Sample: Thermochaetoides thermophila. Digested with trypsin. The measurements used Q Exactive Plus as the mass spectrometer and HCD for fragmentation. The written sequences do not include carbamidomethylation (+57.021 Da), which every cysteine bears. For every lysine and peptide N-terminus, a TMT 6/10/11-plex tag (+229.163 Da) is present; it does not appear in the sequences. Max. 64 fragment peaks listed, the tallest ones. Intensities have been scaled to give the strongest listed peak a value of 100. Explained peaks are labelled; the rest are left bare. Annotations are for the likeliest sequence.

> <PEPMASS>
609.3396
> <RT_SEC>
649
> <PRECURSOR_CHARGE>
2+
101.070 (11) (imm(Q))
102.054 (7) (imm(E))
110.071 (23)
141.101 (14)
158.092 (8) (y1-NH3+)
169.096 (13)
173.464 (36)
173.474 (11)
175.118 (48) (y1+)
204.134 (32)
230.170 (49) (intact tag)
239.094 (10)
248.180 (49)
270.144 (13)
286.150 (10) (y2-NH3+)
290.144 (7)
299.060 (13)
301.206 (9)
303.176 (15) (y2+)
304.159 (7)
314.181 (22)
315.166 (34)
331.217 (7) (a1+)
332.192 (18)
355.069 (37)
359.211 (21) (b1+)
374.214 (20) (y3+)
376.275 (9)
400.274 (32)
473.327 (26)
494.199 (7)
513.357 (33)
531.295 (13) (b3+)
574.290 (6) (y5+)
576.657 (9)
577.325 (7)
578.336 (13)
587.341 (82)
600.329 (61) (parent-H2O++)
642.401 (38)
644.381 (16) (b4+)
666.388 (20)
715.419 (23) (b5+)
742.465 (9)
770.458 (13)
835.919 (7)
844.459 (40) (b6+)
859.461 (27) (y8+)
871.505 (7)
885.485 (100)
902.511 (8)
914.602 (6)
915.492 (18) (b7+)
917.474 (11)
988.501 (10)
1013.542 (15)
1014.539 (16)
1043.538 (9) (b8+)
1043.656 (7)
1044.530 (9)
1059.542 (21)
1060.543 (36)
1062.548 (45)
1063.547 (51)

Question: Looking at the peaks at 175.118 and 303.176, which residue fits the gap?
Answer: The peaks are 128.058 apart, matching glutamine (Q) with residue mass 128.059.

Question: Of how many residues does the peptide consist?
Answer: 9 residues long.

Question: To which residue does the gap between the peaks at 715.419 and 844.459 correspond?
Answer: Between the peaks lies a gap of 129.040, matching glutamate (E), for which the residue mass is 129.043.

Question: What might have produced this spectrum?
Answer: EATIAEAQR
How sure: confident, 99%

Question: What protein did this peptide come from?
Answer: Clathrin light chain (CTHT_0067810, G0SGW5, Chaetomium thermophilum), residues 148 to 156.

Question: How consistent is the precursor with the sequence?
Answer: From the calculated m/z, 609.3380, an error of +2.6 ppm follows.

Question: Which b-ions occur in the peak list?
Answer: b1, b3, b4, b5, b6, b7 and b8.

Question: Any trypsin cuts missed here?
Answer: Missed cleavages: none.